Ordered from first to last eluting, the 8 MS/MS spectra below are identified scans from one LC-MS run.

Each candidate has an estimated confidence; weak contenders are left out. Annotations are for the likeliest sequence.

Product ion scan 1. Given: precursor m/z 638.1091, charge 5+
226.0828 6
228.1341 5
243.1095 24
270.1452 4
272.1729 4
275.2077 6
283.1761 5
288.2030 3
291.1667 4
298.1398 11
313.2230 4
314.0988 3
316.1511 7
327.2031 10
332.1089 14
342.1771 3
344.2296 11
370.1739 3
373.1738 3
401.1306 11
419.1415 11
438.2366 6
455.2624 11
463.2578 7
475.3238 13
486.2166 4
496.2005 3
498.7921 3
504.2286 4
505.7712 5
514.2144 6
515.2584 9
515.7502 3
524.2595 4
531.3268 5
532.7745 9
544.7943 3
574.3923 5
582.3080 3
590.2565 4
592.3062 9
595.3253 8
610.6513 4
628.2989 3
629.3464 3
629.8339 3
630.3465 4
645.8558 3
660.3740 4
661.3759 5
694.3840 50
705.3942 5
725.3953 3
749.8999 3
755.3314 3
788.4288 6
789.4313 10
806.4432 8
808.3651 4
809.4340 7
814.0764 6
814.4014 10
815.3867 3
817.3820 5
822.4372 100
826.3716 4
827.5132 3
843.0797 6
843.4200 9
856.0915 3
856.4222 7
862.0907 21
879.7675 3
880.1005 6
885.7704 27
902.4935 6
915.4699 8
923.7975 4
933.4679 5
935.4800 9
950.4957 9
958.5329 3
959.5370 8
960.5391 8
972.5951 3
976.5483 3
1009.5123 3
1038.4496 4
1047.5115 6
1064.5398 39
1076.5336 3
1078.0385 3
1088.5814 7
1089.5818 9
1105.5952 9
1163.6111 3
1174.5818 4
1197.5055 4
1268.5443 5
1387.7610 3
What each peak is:
275.2077: y2
283.1761: y7+++
298.1398: DSI-H2O internal
314.0988: b3-H2O
316.1511: DSI internal
332.1089: b3
373.1738: SGVE internal
401.1306: b4-H2O
419.1415: b4
463.2578: y12+++
475.3238: y4
514.2144: b5-H2O
574.3923: y5
610.6513: y16+++
628.2989: PGKEES internal
645.8558: y11++
694.3840: y12++
749.8999: y13-H2O++
809.4340: y14++
814.0764: y22+++
843.0797: y23+++
843.4200: y23+++ 13C
862.0907: y24+++
885.7704: y25+++
915.4699: y16++
958.5329: y8-H2O
976.5483: y8
1009.5123: y18++
1078.0385: y19++
1105.5952: y9
1387.7610: y12
Top hit: SEDSIAGSGVEHSTPDTEPGKEESWVSIKK
Reliability: 0.99
Alternatives: -
Mass error: +2.8 ppm; Protein match: A-kinase anchor protein 12 (AKAP12, Q02952)
Further peaks fit a co-eluting peptide: IVNQPSSLFGSK/2 at m/z 638.85, with y3 291.1667, b3 327.2031, y4 438.2366, b4 455.2624, y8 822.4372, y9 950.4957, y10 1064.5398, y11 1163.6111

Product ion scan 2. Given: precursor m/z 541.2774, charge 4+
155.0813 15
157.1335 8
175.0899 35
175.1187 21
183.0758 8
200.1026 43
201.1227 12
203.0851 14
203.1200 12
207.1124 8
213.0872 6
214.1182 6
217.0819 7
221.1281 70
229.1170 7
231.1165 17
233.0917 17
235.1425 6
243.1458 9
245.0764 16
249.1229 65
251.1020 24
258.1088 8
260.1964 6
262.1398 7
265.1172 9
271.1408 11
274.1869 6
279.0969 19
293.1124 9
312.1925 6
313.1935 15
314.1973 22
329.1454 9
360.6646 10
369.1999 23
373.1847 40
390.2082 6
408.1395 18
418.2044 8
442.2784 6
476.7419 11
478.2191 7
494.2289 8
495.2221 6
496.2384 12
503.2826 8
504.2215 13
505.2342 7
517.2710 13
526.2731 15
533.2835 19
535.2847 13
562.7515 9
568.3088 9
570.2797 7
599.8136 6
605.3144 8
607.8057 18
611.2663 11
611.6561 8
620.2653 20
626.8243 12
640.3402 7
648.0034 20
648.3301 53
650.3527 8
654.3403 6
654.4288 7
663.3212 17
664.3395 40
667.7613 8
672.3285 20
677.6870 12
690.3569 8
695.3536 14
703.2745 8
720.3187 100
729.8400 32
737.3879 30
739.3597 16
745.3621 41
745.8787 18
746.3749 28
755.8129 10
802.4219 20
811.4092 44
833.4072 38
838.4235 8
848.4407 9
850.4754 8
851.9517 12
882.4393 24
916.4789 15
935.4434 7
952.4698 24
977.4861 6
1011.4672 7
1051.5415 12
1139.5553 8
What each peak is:
175.0899: a2
175.1187: y1
203.0851: b2
329.1454: AQE internal
373.1847: y6++
533.2835: y4
535.2847: y13+++
568.3088: y14+++
570.2797: y9++
626.8243: y10++
654.3403: b6-H2O
663.3212: b17+++
672.3285: b6
677.6870: y17+++
695.3536: y11++
745.3621: y6
745.8787: y12++
746.3749: y12++ 13C
802.4219: y13++
851.9517: y14++
882.4393: y7
916.4789: y15++
935.4434: b16-NH3++
1011.4672: y8
1139.5553: y9
Top hit: MAQEVLTHLKEHPDAWTR
Reliability: 0.99
Alternatives: -
Mass error: +3.1 ppm

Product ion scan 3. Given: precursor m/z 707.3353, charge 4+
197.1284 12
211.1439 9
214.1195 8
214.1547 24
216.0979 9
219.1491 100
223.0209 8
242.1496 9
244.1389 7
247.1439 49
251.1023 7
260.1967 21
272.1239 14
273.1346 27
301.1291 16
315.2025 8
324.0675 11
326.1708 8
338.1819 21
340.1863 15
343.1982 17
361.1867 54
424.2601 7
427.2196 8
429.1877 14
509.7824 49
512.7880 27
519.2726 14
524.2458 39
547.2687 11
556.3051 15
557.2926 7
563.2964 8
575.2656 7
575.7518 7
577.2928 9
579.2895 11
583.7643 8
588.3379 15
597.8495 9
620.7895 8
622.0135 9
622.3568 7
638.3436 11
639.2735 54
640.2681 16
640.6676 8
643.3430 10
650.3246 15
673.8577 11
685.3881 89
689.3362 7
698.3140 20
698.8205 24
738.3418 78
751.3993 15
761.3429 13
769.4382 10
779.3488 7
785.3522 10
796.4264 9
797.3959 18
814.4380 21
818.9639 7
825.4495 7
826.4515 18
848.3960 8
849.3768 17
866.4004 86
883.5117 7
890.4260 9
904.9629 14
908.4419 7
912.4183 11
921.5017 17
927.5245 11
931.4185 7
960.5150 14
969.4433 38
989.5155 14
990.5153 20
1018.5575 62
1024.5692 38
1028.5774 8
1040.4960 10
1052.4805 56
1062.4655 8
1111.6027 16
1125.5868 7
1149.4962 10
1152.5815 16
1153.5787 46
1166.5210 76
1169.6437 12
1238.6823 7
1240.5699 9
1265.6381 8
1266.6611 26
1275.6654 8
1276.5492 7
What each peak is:
216.0979: b3
343.1982: y6++
512.7880: y9++
556.3051: y10++
588.3379: y5
685.3881: y6
796.4264: y7-H2O
814.4380: y7
849.3768: b17-H2O++
927.5245: y8
1024.5692: y9
1062.4655: b21-H2O++
1111.6027: y10
Top hit: SAGTDDGFTDFKTADSVSPLEPPTKDK
Reliability: 0.90
Alternatives: -
Mass error: -4.3 ppm; Protein match: Synergin gamma (SYNRG, Q9UMZ2)
Further peaks fit a co-eluting peptide: FVNWQVDGEYR/2 at m/z 706.83, with b2 247.1439, y2 338.1819, b3 361.1867, y4 524.2458, b4 547.2687, y5 639.2735, y6 738.3418, y7 866.4004, y8 1052.4805, y9 1166.5210

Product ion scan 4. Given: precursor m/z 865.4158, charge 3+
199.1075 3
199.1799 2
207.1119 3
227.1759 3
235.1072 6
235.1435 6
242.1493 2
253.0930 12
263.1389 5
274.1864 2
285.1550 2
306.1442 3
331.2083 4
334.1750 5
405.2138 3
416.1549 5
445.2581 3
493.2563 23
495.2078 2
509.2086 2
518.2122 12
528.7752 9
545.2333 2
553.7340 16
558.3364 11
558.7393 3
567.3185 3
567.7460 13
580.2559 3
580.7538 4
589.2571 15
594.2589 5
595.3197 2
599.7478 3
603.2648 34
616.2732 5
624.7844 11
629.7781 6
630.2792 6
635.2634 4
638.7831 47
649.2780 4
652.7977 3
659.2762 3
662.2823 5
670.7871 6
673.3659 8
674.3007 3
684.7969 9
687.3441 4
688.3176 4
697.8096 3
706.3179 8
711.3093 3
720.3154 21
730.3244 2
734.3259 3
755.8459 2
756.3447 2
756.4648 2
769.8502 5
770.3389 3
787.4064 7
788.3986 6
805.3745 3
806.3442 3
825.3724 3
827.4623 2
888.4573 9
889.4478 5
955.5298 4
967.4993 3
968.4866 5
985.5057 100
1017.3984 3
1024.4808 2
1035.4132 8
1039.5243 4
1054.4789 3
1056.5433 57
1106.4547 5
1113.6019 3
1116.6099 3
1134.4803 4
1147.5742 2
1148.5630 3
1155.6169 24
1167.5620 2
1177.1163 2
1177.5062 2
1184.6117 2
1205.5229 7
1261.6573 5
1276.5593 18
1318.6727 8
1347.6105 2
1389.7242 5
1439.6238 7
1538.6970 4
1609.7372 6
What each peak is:
199.1075: PT internal
207.1119: AY-CO internal
235.1072: AY internal
235.1435: YV-CO internal
242.1493: VAA internal
253.0930: b2
263.1389: YV internal
274.1864: y2
285.1550: LNG internal
306.1442: AAY internal
331.2083: y3
334.1750: AYV internal
405.2138: VAAY internal
416.1549: b3
493.2563: y9++
509.2086: b9-H2O++
518.2122: b9++
528.7752: y10++
558.3364: y5
558.7393: b10-H2O++
567.7460: b10++
594.2589: b11-H2O++
603.2648: b11++
629.7781: b12-H2O++
630.2792: b12-H2O++ 13C
638.7831: b12++
659.2762: b5
673.3659: y6
711.3093: b13-H2O++
720.3154: b13++
769.8502: b14++
787.4064: y7
805.3745: b15++
806.3442: b6
888.4573: y8
967.4993: y9-H2O
968.4866: y19++
985.5057: y9
1017.3984: b9-H2O
1035.4132: b9
1039.5243: y10-NH3
1056.5433: y10
1134.4803: b10
1155.6169: y11
1205.5229: b11
1276.5593: b12
1318.6727: y12
1389.7242: y13
1439.6238: b13
1538.6970: b14
1609.7372: b15
Top hit: DHYKDFGGDVAAYVAPTNDLNGVR
Reliability: 0.99
Alternatives: -
Mass error: +2.2 ppm

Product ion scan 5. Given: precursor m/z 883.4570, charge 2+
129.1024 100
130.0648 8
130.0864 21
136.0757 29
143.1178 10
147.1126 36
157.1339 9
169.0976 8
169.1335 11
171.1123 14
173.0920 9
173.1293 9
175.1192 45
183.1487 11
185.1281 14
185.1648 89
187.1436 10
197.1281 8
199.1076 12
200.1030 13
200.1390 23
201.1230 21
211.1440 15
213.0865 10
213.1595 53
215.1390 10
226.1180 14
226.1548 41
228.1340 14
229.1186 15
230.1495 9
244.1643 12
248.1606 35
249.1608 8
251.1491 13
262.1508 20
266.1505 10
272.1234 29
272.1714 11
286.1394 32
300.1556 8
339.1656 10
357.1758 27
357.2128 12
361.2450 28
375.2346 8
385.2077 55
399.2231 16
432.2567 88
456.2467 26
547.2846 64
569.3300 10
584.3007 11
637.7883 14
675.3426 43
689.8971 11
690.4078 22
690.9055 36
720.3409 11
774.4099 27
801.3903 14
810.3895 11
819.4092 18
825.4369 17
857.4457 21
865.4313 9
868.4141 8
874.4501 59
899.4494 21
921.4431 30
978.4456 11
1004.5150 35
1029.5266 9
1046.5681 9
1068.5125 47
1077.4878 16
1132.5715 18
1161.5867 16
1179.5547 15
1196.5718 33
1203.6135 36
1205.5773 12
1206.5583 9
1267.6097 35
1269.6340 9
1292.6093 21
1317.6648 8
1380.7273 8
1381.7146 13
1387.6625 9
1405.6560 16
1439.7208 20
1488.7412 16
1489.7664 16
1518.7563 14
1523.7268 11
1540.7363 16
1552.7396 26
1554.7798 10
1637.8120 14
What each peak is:
129.1024: y1-H2O
130.0864: y1-NH3
147.1126: y1
226.1548: b2
230.1495: y2-H2O
248.1606: y2
339.1656: EVQ-H2O internal
357.1758: EVQ internal
361.2450: y3
637.7883: b11-H2O++
720.3409: b6
801.3903: b14-H2O++
810.3895: b14++
819.4092: y14++
874.4501: p-H2O++
1029.5266: y9-NH3
1046.5681: y9
1077.4878: b9
1161.5867: y10
1387.6625: b12-H2O
1405.6560: b12
1439.7208: y12
1518.7563: b13
1523.7268: y13-NH3
1540.7363: y13
1637.8120: y14
Top hit: KPTFMDEEVQSILTK
Reliability: 0.99
Alternatives: -
Mass error: +1.5 ppm; Protein match: Small ribosomal subunit protein mS22 (MRPS22, P82650)

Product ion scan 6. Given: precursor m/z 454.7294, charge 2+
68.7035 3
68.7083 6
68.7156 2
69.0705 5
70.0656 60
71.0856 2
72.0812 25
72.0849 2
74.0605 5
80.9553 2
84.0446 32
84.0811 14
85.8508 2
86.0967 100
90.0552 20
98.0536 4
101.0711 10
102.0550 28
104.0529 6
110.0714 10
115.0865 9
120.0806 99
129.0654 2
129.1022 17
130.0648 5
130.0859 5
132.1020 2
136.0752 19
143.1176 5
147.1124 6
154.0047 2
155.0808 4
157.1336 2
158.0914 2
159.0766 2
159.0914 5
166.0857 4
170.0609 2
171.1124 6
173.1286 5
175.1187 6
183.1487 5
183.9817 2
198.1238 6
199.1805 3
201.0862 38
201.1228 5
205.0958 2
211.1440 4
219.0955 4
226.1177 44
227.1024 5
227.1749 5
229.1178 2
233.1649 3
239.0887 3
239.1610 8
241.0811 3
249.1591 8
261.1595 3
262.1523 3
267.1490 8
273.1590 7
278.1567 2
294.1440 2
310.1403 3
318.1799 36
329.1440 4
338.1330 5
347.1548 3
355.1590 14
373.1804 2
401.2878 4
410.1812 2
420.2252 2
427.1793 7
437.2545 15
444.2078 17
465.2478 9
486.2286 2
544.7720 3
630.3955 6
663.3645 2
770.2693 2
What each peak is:
70.0656: Imm-P
84.0446: Imm-E-H2O
86.0967: Imm-L/I
90.0552: y1
101.0711: Imm-Q
102.0550: Imm-E
120.0806: Imm-F
143.1176: a2
171.1124: b2
198.1238: PQ-CO internal
201.0862: y2-H2O
205.0958: GF internal
219.0955: y2
226.1177: PQ internal
318.1799: b3
329.1440: y3-H2O
347.1548: y3
355.1590: PQE internal
427.1793: y4-NH3
437.2545: a4
444.2078: y4
465.2478: b4
Top hit: LGFFPQEA
Reliability: 0.99
Alternatives: -
Mass error: +0.3 ppm

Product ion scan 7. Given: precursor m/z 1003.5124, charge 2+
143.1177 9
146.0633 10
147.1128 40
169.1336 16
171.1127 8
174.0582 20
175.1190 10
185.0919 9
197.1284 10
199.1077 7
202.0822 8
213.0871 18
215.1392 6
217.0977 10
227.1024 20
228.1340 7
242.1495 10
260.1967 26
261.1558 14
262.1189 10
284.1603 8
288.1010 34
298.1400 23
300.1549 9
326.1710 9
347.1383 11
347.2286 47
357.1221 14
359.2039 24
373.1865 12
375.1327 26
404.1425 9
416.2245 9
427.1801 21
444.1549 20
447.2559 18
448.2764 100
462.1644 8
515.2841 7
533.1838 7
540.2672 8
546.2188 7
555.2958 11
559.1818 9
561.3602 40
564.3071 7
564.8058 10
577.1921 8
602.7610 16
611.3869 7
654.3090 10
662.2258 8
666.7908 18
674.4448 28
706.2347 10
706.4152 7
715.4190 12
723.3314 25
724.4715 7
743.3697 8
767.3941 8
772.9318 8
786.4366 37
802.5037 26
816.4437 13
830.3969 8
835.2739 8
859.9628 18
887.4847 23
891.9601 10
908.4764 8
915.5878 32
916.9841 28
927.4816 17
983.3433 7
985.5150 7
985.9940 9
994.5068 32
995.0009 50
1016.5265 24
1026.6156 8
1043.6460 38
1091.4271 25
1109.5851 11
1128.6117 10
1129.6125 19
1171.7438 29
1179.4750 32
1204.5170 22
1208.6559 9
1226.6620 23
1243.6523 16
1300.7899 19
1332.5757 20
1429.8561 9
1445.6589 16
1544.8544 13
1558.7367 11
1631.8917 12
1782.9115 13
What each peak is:
146.0633: a1
147.1128: y1
174.0582: b1
197.1284: IT-H2O internal
202.0822: NS internal
215.1392: IT internal
242.1495: QL internal
260.1967: y2
288.1010: b2
347.1383: a3
347.2286: y3
357.1221: b3-H2O
375.1327: b3
404.1425: NSSD internal
444.1549: b4-H2O
448.2764: y4
462.1644: b4
546.2188: b9++
559.1818: b5-H2O
561.3602: y5
577.1921: b5
602.7610: b10++
666.7908: b11++
674.4448: y6
706.2347: b6
706.4152: y12-H2O++
715.4190: y12++
723.3314: b12++
772.9318: y13++
802.5037: y7
816.4437: y14++
830.3969: b14++
835.2739: b7
859.9628: y15++
908.4764: y16-NH3++
915.5878: y8
916.9841: y16++
994.5068: p-H2O++
995.0009: p-NH3++
1026.6156: y9-NH3
1043.6460: y9
1091.4271: b9
1171.7438: y10
1204.5170: b10
1300.7899: y11
1332.5757: b11
1445.6589: b12
1544.8544: y13
1558.7367: b13
1631.8917: y14
Top hit: [Acetyl]-MNSSDEEKQLQLITSLK
Reliability: 0.99
Alternatives: -
Mass error: +3.2 ppm

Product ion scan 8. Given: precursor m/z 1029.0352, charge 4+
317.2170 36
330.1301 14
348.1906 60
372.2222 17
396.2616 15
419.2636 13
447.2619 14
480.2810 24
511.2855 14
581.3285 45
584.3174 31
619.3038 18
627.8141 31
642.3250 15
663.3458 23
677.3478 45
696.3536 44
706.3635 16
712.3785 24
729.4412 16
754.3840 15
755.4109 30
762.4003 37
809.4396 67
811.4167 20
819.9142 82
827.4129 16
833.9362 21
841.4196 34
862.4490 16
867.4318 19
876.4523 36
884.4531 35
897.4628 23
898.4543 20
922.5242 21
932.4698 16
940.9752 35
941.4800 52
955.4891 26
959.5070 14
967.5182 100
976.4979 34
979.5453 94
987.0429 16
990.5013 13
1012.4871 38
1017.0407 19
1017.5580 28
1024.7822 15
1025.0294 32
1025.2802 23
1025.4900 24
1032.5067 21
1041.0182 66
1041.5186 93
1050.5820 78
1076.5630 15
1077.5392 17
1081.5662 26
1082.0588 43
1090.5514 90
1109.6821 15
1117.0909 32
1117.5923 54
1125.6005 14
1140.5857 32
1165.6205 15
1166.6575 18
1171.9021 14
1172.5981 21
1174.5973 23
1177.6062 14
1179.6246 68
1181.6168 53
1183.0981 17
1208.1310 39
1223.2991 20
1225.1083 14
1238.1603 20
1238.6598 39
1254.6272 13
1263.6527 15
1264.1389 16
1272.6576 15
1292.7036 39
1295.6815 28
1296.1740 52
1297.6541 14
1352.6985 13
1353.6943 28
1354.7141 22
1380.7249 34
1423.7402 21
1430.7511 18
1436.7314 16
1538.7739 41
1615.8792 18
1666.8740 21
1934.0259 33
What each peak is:
317.2170: y3
330.1301: EAE internal
348.1906: b3
396.2616: PAVK internal
419.2636: a4
447.2619: b4
480.2810: y4
511.2855: PAVKD internal
581.3285: y5
584.3174: b5
619.3038: b11-NH3++
627.8141: b11++
642.3250: PAVKDM internal
677.3478: b12++
696.3536: y6
712.3785: b6
762.4003: b14++
809.4396: y7
819.9142: b15++
833.9362: y15++
841.4196: b7
876.4523: b16++
897.4628: b25+++
922.5242: y8
932.4698: b17-NH3++
940.9752: b17++
941.4800: b17++ 13C
967.5182: y18++
976.4979: b18++
979.5453: y9
1012.4871: b9
1017.0407: y19++
1024.7822: p-NH3++++
1025.0294: p-NH3++++ 13C
1025.2802: p-NH3++++ 13C2
1032.5067: b19-NH3++
1041.0182: b19++
1041.5186: b19++ 13C
1050.5820: y10
1081.5662: y20++
1082.0588: y20++ 13C
1090.5514: b20++
1117.0909: y21++
1117.5923: y21++ 13C
1140.5857: b10
1172.5981: y22-H2O++
1174.5973: b22++
1179.6246: y11
1181.6168: y22++
1238.1603: y23++
1238.6598: y23++ 13C
1254.6272: b11
1292.7036: y12
1295.6815: y24++
1296.1740: y24++ 13C
1353.6943: b12
1380.7249: y26++
1423.7402: y13
1538.7739: y14
1666.8740: y15
1934.0259: y18
Top hit: LYAVHQEGNKNVGLDIEAEVPAVKDMLEAGILDTYLGK
Reliability: 0.99
Alternatives: -
Mass error: -0.6 ppm; Protein match: T-complex protein 1 subunit theta (CCT8, P50990)

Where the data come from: The study's record names Homo sapiens and Mus musculus. Digested with trypsin. Run on Q Exactive.